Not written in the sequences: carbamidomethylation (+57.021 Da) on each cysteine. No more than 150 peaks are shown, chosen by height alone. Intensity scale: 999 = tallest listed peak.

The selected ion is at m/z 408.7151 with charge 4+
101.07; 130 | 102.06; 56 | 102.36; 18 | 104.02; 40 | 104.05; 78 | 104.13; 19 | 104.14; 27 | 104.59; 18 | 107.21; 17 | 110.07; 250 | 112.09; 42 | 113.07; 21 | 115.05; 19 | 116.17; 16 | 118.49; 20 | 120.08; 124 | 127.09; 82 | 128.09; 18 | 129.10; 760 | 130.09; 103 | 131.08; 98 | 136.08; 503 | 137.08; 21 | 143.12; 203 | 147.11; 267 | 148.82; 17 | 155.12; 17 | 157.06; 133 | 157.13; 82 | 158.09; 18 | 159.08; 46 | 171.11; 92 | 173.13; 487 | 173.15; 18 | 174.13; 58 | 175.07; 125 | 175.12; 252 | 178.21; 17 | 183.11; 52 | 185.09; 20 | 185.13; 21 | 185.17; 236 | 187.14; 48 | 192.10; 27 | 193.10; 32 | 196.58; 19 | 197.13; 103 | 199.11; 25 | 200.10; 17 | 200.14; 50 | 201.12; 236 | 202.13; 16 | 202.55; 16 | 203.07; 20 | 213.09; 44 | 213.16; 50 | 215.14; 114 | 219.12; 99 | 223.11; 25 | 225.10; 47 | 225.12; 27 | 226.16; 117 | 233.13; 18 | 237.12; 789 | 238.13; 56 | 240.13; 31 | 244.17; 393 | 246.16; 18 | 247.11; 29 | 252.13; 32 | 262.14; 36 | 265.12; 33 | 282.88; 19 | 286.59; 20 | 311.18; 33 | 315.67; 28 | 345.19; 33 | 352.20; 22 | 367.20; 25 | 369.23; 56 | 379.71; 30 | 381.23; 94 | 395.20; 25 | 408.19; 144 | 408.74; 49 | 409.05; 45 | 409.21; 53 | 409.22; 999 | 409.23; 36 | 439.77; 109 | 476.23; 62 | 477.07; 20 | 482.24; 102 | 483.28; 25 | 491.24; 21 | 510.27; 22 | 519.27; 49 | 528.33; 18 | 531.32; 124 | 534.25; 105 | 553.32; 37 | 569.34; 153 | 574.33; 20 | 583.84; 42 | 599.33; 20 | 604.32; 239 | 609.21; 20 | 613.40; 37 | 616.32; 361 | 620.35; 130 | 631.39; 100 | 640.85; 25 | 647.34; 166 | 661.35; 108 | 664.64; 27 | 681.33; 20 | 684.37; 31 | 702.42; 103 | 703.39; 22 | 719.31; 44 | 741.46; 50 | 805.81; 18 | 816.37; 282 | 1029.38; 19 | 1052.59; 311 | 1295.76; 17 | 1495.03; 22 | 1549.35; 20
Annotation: 147.11 -> y(1); 244.17 -> y(2); 613.40 -> y(6); 741.46 -> y(7); 439.77 -> y(8)^2+; 483.28 -> y(9)^2+; 1052.59 -> y(10); 640.85 -> y(12)^2+; 684.37 -> y(13)^2+; 265.12 -> b(2); 129.10 -> y(1)-18; 130.09 -> y(1)-17; 226.16 -> y(2)-18; 574.33 -> y(11)-18^2+; 237.12 -> a(2); 101.07 -> immonium Q; 110.07 -> immonium H; 136.08 -> immonium Y; 137.08 -> immonium Y isotope; 238.13 -> a(2) isotope
Sequences that fit:
1. TYSDISSHQGALKPK: firm
Modifications: none
Theoretical neutral mass: 1630.8315 Da
Error: -0.1 ppm
Share of listed intensity explained: 34%
Cleavages seen: 9 of 14
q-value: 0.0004
Protein match: RNA exonuclease 4 (Rexo4, Q6PAQ4)
Position in protein: 172-186
Measured neutral mass: 1630.831 Da

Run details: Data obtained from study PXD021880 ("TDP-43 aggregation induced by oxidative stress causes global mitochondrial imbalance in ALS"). organism=Mus musculus. The digest was prepared with trypsin. MS/MS acquired on Q Exactive HF. The software merged each recognised isotope cluster into one peak at charge 1.